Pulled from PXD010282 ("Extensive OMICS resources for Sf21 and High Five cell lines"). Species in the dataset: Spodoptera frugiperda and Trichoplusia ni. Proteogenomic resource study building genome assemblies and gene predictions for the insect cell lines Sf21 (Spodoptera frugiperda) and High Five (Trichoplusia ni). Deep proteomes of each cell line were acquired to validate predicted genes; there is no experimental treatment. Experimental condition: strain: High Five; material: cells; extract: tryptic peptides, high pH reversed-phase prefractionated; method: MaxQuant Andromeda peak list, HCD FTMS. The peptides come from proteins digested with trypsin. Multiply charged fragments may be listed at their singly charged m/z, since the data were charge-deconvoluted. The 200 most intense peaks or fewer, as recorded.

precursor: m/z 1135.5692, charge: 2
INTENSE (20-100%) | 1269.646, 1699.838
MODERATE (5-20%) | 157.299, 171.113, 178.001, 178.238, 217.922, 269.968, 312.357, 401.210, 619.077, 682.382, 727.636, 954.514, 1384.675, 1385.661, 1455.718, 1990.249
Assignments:
- 401.21: y3
- 682.38: y6
- 954.51: y9
- 1269.65: y12
- 1384.68: y13
- 1455.72: y14
- 1699.84: y16
- 1385.66: b14-H2O
- 171.11: IG internal
Shortlist: {"SIGLAEPFAN[Deamidated]SEVSGQPLAPER": "good"}
Modified residues: deamidation on N10 | Molecular formula: C99H156N26O35 | Calculated monoisotopic mass: 2269.1226 Da | Precursor error: +0.5 ppm | Bonds covered: 7 of 21 | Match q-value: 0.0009 | Taxon: Trichoplusia ni | Measured neutral mass: 2269.124 Da | Order taken from the database: S1-E6, P7-F8, S11-V13, S14-Q16, P17-A19, P20-R22